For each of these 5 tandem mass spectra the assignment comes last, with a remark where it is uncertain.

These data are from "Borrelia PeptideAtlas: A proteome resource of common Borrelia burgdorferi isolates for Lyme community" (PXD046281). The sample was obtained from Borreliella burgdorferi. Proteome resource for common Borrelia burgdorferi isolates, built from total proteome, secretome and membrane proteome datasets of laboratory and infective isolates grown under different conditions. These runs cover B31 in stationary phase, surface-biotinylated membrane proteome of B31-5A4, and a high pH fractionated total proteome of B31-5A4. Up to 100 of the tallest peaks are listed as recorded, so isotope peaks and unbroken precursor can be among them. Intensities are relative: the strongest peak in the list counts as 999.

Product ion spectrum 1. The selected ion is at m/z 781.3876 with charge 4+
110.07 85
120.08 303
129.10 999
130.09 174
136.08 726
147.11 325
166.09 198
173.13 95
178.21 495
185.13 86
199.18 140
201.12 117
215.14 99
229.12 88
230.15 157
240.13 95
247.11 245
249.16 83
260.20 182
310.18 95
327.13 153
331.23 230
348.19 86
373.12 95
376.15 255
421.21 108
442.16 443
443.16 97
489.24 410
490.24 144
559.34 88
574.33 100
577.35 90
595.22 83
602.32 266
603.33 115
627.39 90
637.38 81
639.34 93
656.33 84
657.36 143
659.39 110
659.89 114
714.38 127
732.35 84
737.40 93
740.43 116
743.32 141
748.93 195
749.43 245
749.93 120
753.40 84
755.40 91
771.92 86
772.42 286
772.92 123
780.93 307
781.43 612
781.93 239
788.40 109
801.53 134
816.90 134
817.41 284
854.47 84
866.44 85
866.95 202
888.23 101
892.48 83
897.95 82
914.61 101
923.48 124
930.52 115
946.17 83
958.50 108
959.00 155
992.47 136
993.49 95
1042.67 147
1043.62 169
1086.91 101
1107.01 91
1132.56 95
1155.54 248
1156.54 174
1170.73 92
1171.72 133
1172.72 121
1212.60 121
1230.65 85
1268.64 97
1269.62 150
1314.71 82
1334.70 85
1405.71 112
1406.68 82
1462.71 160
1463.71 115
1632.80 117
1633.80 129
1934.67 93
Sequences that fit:
1. VM(+15.99)ELIPDNDYALVGIGHLYYDFKEYK picked at isotope +1, 98%
Matched intensity: 49% | Backbone bonds with an ion: 15 of 25
Peak annotations: [(110.07, "imm(H)"), (120.08, "imm(F)"), (129.10, "y1-H2O"), (130.09, "y1-NH3"), (136.08, "imm(Y)"), (147.11, "y1"), (247.11, "b2"), (310.18, "y2"), (327.13, "int PDN"), (348.19, "int YAL"), (376.15, "b3"), (421.21, "y3-H2O"), (442.16, "int YYD"), (443.16, "int YYD+i"), (489.24, "b4"), (490.24, "b4+i"), (574.33, "a5"), (602.32, "b5"), (603.33, "b5+i"), (639.34, "y16³⁺"), (714.38, "y5"), (788.40, "y12²⁺"), (816.90, "y13²⁺"), (817.41, "y13²⁺+i"), (866.44, "y14²⁺"), (866.95, "y14²⁺+i"), (958.50, "y16²⁺"), (959.00, "y16²⁺+i"), (992.47, "y7"), (993.49, "y7+i"), (1155.54, "y8"), (1156.54, "y8+i"), (1268.64, "y9"), (1269.62, "y9+i"), (1406.68, "b24²⁺"), (1462.71, "y11"), (1463.71, "y11+i"), (1632.80, "y13"), (1633.80, "y13+i")]

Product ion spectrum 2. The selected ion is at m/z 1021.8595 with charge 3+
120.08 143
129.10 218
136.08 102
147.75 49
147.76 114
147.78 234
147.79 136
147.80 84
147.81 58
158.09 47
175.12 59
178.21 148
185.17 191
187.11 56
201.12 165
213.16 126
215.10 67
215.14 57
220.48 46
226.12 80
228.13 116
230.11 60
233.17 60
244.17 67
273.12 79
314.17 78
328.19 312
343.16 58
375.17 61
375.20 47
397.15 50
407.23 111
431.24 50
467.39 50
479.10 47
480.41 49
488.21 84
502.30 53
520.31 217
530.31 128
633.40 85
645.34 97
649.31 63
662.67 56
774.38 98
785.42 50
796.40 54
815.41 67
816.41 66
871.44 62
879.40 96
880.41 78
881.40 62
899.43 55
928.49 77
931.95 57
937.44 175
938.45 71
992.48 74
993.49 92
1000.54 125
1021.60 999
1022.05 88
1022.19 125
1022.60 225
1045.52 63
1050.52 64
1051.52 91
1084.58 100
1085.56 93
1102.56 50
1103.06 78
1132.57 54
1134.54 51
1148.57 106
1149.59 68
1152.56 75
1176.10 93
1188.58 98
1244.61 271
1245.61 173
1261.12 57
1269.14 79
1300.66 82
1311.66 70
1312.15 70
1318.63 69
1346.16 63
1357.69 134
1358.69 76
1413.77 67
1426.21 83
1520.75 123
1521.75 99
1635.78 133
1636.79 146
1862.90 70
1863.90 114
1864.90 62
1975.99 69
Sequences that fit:
1. VIDISGQFLNLNIDYLGHIYEDQNIR picked at isotope +1, 75%
2. VIDISGQFLN(+0.98)LNIDYLGHIYEDQNIR, 15%
The 1 Da shift has two readings: isotope or deamidation.
Peak annotations (first sequence): [(120.08, "imm(F)"), (136.08, "imm(Y)"), (158.09, "y1-NH3"), (175.12, "y1"), (185.17, "a2"), (213.16, "b2"), (273.12, "int SGQ"), (328.19, "b3"), (343.16, "int NID"), (375.20, "int FLN"), (530.31, "y4"), (645.34, "y5"), (774.38, "y6"), (931.95, "y15²⁺"), (937.44, "y7"), (938.45, "y7+i"), (1045.52, "y17²⁺"), (1050.52, "y8"), (1051.52, "y8+i"), (1244.61, "y10"), (1245.61, "y10+i"), (1311.66, "y22²⁺"), (1312.15, "y22²⁺+i"), (1357.69, "y11"), (1358.69, "y11+i"), (1520.75, "y12"), (1521.75, "y12+i"), (1635.78, "y13"), (1636.79, "y13+i"), (1862.90, "y15"), (1863.90, "y15+i"), (1864.90, "y15+2i"), (1975.99, "y16")]

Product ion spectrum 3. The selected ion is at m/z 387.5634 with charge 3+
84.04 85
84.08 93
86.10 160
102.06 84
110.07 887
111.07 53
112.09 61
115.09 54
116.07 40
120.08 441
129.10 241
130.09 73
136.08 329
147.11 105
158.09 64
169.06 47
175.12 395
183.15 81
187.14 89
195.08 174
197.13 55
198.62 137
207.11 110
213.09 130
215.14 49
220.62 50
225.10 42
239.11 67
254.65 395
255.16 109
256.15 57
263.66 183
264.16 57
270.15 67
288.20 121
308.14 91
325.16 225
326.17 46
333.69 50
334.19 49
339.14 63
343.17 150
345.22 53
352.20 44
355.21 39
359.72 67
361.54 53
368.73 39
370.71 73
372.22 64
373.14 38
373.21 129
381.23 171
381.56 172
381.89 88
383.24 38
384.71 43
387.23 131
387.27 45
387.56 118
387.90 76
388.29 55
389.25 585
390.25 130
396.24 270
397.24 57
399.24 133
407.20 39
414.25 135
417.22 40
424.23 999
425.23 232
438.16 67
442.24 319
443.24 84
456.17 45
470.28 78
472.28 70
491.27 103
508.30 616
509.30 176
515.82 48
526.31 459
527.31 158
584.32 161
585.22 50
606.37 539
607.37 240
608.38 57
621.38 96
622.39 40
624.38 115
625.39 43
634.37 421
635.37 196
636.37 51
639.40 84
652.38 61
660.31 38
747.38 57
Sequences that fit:
1. (-18.01)-EGRVPLHTLR picked at isotope +1, 99%
Matched intensity: 68% | Backbone bonds with an ion: 8 of 9
Peak annotations: [(84.04, "a1"), (86.10, "imm(L/I)"), (102.06, "imm(E)"), (110.07, "imm(H)"), (111.07, "imm(H)+i"), (112.09, "imm(R-NH3)"), (158.09, "y1-NH3"), (169.06, "b2"), (175.12, "y1"), (187.14, "int TL-CO"), (197.13, "int VP"), (215.14, "int TL"), (239.11, "int HT"), (254.65, "y4-H2O²⁺"), (255.16, "y4-H2O²⁺+i"), (263.66, "y4²⁺"), (264.16, "y4²⁺+i"), (288.20, "y2"), (308.14, "b3-NH3"), (325.16, "b3"), (326.17, "b3+i"), (334.19, "int LHT-H2O"), (352.20, "int LHT"), (359.72, "y6-H2O²⁺"), (368.73, "y6²⁺"), (372.22, "y3-NH3"), (381.23, "parent-H2O³⁺"), (381.56, "parent-H2O³⁺+i"), (381.89, "parent-H2O³⁺+2i"), (387.23, "parent³⁺"), (387.56, "parent³⁺+i"), (387.90, "parent³⁺+2i"), (389.25, "y3"), (390.25, "y3+i"), (396.24, "a4"), (397.24, "a4+i"), (407.20, "b4-NH3"), (424.23, "b4"), (425.23, "b4+i"), (508.30, "y4-H2O"), (509.30, "y4-H2O+i"), (515.82, "y9-H2O²⁺"), (526.31, "y4"), (527.31, "y4+i"), (606.37, "a6"), (607.37, "a6+i"), (608.38, "a6+2i"), (621.38, "y5-H2O"), (622.39, "y5-H2O+i"), (634.37, "b6"), (635.37, "b6+i"), (636.37, "b6+2i"), (639.40, "y5")]

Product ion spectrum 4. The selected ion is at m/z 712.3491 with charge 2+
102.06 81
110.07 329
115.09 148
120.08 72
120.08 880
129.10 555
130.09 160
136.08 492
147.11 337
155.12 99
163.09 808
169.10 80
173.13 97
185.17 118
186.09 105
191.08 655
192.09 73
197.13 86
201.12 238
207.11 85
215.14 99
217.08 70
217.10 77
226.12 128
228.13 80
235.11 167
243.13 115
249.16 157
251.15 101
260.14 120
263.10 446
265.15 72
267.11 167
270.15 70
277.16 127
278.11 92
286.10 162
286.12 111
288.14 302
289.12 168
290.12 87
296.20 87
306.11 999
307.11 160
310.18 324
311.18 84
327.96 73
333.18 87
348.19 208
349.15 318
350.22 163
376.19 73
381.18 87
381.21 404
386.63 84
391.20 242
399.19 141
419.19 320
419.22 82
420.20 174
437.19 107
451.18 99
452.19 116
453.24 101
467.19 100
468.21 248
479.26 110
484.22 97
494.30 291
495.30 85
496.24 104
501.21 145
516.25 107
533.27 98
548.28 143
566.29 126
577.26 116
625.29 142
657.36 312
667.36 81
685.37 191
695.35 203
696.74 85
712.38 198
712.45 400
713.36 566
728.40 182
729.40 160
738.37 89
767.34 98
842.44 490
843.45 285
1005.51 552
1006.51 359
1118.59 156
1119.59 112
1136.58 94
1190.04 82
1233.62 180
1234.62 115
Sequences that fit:
1. (+42.01)-FDLYNAYLAYK picked at isotope +1, 90%
Matched intensity: 37% | Backbone bonds with an ion: 10 of 10
Peak annotations: [(120.08, "imm(F)"), (129.10, "y1-H2O"), (130.09, "y1-NH3"), (136.08, "imm(Y)"), (147.11, "y1"), (310.18, "y2"), (311.18, "y2+i"), (348.19, "int AYL"), (349.15, "int YNA"), (381.21, "y3"), (391.20, "int LYN"), (419.22, "int AYLA"), (494.30, "y4"), (495.30, "y4+i"), (657.36, "y5"), (728.40, "y6"), (729.40, "y6+i"), (842.44, "y7"), (843.45, "y7+i"), (1005.51, "y8"), (1006.51, "y8+i"), (1118.59, "y9"), (1119.59, "y9+i"), (1233.62, "y10"), (1234.62, "y10+i")]

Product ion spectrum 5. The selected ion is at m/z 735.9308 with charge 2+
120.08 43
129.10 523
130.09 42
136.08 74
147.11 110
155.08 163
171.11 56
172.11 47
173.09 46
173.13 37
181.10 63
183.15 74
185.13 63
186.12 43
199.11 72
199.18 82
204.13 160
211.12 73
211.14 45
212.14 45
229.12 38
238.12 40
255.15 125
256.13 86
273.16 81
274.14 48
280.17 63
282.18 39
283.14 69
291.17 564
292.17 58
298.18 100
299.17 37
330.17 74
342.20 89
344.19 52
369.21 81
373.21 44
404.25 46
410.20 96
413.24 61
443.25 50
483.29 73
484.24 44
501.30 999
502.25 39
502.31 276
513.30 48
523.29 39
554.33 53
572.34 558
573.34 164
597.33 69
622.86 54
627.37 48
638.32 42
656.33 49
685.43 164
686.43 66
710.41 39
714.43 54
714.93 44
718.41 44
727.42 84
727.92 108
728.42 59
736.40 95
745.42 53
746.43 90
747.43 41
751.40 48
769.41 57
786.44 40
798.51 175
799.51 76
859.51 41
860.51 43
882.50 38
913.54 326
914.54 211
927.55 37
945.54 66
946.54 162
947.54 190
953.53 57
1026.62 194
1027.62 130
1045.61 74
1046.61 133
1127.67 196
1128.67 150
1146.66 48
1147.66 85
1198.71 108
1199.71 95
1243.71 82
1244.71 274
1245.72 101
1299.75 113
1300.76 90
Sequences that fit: no peptide assigned